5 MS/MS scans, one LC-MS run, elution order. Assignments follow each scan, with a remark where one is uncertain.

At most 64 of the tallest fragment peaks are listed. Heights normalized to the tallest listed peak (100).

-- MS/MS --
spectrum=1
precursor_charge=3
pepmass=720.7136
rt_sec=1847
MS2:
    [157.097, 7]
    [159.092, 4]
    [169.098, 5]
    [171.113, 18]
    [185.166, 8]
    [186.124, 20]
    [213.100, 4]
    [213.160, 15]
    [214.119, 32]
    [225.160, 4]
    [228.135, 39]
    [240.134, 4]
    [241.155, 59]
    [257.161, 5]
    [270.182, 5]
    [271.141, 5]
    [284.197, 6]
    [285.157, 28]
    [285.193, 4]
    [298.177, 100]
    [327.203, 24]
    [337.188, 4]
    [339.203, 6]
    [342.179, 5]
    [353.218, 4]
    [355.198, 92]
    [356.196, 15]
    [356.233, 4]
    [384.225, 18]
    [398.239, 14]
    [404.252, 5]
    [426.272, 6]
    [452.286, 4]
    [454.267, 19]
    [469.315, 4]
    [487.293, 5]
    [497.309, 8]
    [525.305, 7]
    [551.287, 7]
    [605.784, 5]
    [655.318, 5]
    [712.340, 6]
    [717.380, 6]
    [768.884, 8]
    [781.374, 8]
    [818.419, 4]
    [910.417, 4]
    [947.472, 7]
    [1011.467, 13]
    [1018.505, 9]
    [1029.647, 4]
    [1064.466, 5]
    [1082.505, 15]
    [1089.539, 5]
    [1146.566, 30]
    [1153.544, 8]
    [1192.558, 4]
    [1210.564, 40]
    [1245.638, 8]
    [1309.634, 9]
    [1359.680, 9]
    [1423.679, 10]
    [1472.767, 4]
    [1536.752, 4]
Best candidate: [+27.9949]-IVGGVAVINVGAATETEM[+15.9949]KEK, probability 85%
Modified residues: formylation on the N-terminus and oxidation on M18; Molecular formula: C92H158N24O33S
Peak assignments:
m/z 157.10: int(VG)
m/z 171.11: int(VA)
m/z 186.12: int(NV-CO)
m/z 213.16: a2
m/z 214.12: int(NV)
m/z 228.14: int(IN)
m/z 241.16: b2
m/z 270.18: a3
m/z 271.14: int(NVG)
m/z 284.20: int(AVI)
m/z 285.16: int(GGVA)
m/z 298.18: b3
m/z 327.20: a4
m/z 337.19: b4-H2O
m/z 342.18: int(NVGA)
m/z 355.20: b4
m/z 384.23: int(INVG)
m/z 398.24: int(AVIN)
m/z 404.25: y3
m/z 426.27: a5
m/z 454.27: b5
m/z 497.31: a6
m/z 525.31: b6
m/z 551.29: y4
m/z 605.78: y11^2
m/z 655.32: y12^2
m/z 712.34: y13^2
m/z 717.38: y6-CH4SO
m/z 768.88: y14^2
m/z 781.37: y6
m/z 818.42: y15^2
m/z 910.42: y7
m/z 947.47: y8-CH4SO
m/z 1011.47: y8
m/z 1018.51: y9-CH4SO
m/z 1082.51: y9
m/z 1089.54: y10-CH4SO
m/z 1146.57: y11-CH4SO
m/z 1153.54: y10
m/z 1192.56: y11-H2O
m/z 1210.56: y11
m/z 1245.64: y12-CH4SO
m/z 1309.63: y12
m/z 1359.68: y13-CH4SO
m/z 1423.68: y13
m/z 1472.77: y14-CH4SO
m/z 1536.75: y14

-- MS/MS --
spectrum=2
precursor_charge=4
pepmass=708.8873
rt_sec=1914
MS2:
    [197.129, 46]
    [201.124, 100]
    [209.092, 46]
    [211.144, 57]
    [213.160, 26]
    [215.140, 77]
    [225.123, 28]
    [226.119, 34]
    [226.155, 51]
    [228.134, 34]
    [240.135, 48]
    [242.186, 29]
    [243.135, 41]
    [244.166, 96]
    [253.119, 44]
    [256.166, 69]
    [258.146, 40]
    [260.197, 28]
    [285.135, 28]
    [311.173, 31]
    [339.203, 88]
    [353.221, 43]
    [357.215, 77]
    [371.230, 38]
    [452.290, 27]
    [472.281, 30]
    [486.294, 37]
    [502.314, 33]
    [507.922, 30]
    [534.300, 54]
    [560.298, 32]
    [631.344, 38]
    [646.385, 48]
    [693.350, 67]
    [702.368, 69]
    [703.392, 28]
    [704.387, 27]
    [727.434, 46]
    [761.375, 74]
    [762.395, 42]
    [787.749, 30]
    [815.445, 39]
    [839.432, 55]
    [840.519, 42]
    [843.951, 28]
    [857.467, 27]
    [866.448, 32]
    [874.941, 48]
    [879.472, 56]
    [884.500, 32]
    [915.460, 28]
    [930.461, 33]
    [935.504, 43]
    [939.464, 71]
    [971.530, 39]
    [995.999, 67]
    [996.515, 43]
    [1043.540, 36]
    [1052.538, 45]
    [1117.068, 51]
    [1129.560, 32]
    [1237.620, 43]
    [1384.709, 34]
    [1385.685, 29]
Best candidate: GVVTIKELLEAGVHFGHQTNRWNPK with an M+2 precursor, probability 99%
Modified residues: none; Molecular formula: C128H200N38O35
Peak assignments:
m/z 226.16: y2-H2O
m/z 228.13: int(AGV)
m/z 244.17: y2
m/z 256.17: b3
m/z 339.20: b4-H2O
m/z 353.22: int(IKE-H2O)
m/z 357.22: b4
m/z 371.23: int(IKE)
m/z 452.29: b5-H2O
m/z 472.28: int(TIKE)
m/z 507.92: y12^3
m/z 646.39: b13-H2O^2
m/z 727.43: b7
m/z 761.38: y12^2
m/z 787.75: y20^3
m/z 839.43: y14^2
m/z 840.52: b8
m/z 874.94: y15^2
m/z 930.46: y16-H2O^2
m/z 939.46: y16^2
m/z 996.00: y17^2
m/z 1043.54: y8
m/z 1052.54: y18^2
m/z 1117.07: y19^2
m/z 1237.62: y10

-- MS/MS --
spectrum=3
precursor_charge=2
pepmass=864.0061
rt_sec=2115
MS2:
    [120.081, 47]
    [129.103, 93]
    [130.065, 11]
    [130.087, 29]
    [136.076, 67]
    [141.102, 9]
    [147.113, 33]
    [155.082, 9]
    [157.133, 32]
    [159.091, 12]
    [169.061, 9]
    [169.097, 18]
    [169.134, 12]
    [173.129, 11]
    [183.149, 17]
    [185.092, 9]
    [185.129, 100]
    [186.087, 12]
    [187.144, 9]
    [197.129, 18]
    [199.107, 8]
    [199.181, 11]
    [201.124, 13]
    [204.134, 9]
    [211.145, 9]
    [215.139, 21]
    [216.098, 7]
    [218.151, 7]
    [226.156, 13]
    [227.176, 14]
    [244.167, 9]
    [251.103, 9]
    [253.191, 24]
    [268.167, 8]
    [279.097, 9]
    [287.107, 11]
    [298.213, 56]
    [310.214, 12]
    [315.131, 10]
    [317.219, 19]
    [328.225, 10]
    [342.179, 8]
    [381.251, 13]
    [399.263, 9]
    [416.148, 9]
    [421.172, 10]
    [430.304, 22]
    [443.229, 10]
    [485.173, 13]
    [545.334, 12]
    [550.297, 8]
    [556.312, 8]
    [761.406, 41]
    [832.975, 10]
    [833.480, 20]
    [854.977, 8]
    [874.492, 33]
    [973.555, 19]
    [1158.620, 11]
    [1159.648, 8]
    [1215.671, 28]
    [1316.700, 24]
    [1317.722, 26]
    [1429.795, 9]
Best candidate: IAILTGGQVISEDLGIK, probability 99%
Modified residues: none; Molecular formula: C77H135N19O25
Peak assignments:
m/z 129.10: y1-H2O
m/z 130.09: y1-NH3
m/z 147.11: y1
m/z 157.13: a2
m/z 185.13: b2
m/z 216.10: int(TGG)
m/z 298.21: b3
m/z 310.21: int(ILT-H2O)
m/z 317.22: y3
m/z 328.23: int(ILT)
m/z 342.18: int(GGQV)
m/z 399.26: int(AILT)
m/z 430.30: y4
m/z 545.33: y5
m/z 761.41: y7
m/z 874.49: y8
m/z 973.56: y9
m/z 1215.67: y12
m/z 1316.70: y13
m/z 1429.80: y14

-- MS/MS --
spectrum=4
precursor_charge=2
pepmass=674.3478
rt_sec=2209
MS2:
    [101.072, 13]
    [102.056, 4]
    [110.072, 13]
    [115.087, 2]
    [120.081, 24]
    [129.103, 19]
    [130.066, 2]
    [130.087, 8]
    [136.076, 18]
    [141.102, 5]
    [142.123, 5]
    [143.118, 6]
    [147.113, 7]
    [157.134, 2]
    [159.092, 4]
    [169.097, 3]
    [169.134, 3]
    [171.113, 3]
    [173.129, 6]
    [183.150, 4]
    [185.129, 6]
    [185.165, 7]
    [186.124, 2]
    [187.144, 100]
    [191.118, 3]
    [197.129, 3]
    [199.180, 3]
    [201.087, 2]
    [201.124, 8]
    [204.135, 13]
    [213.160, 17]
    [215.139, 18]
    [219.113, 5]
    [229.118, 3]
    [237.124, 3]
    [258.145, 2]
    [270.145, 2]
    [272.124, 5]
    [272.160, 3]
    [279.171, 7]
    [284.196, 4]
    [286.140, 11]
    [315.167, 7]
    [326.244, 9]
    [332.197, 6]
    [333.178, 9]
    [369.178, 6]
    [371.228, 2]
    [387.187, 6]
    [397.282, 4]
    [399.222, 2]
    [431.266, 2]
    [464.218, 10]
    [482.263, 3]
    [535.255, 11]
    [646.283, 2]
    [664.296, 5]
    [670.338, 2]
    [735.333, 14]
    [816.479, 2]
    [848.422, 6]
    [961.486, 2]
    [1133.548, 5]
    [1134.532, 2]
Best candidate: TIGDLIAEAME[+57.0215]K, probability 70%
Peak assignments:
m/z 102.06: immonium E
m/z 129.10: y1-H2O
m/z 130.09: y1-NH3
m/z 143.12: int(IG-CO)
m/z 147.11: y1
m/z 157.13: int(IA-CO)
m/z 171.11: int(IG)
m/z 185.13: int(IA)
m/z 187.14: a2
m/z 197.13: b2-H2O
m/z 201.09: int(AE)
m/z 201.12: int(DL-CO)
m/z 215.14: b2
m/z 229.12: int(DL)
m/z 272.12: int(AEA)
m/z 272.16: b3
m/z 286.14: int(IGD)
m/z 315.17: y2-H2O
m/z 333.18: y2
m/z 369.18: b4-H2O
m/z 387.19: b4
m/z 399.22: int(IGDL)
m/z 464.22: y3
m/z 482.26: b5-H2O
m/z 535.26: y4
m/z 646.28: y5-H2O
m/z 664.30: y5
m/z 735.33: y6
m/z 848.42: y7
m/z 1133.55: y10

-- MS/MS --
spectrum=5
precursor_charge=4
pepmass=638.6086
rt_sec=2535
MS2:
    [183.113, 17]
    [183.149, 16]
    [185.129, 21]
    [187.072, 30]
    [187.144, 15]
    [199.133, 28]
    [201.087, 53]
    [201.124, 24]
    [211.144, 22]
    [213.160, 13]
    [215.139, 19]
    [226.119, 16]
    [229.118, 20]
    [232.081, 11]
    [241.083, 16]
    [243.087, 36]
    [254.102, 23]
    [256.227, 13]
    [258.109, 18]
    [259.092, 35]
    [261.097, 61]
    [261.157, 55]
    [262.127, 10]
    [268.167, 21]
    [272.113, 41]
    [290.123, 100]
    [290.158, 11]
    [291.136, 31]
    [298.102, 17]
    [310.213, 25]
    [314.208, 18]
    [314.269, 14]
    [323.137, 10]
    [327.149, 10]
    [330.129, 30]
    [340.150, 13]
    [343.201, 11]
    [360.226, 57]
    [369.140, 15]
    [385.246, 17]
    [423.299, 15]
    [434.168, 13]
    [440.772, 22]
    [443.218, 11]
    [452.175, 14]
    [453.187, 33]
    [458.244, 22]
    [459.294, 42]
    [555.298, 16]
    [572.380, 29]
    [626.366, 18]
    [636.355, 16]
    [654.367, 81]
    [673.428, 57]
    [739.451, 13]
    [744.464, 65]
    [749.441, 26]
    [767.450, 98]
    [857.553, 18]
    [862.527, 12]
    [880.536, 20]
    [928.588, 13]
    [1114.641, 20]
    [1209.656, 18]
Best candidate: [+27.9949]-MGKPLVIIAEEVEGEALATLVVNK, probability 55% or MGK[+27.9949]PLVIIAEEVEGEALATLVVNK, probability 20%
These differ only in where the modification sits.
Peak assignments, assuming the first:
m/z 183.15: int(PL-CO)
m/z 185.13: int(IA)
m/z 187.07: int(EG)
m/z 187.14: int(TL-CO)
m/z 201.09: int(AE)
m/z 201.12: int(EV-CO)
m/z 211.14: int(PL)
m/z 213.16: int(LV)
m/z 215.14: int(TL)
m/z 229.12: int(EV)
m/z 241.08: int(EE-H2O)
m/z 258.11: int(GEA)
m/z 259.09: int(EE)
m/z 261.16: y2
m/z 310.21: int(PLV)
m/z 314.21: int(TLV)
m/z 327.15: b3-H2O
m/z 330.13: int(AEE)
m/z 343.20: y3-NH3
m/z 360.23: y3
m/z 385.25: int(ATLV)
m/z 423.30: int(PLVI)
m/z 440.77: b8^2
m/z 443.22: int(IAEE)
m/z 459.29: y4
m/z 555.30: b5
m/z 572.38: y5
m/z 636.36: b6-H2O
m/z 654.37: b6
m/z 673.43: y6
m/z 744.46: y7
m/z 749.44: b7-H2O
m/z 767.45: b7
m/z 857.55: y8
m/z 862.53: b8-H2O
m/z 880.54: b8
m/z 928.59: y9
m/z 1209.66: b11

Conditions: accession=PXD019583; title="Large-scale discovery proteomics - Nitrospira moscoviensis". Derived from Nitrospira moscoviensis. Recorded for this sample: strain: M-1; genome: NZ_CP011801.1; material: cells; medium: NOB mineral salts medium with nitrite; setting: membrane bioreactor, steady state; extract: membrane protein fraction (DDM solubilised). The proteins were cleaved with trypsin. What were the spectra measured on? Q Exactive.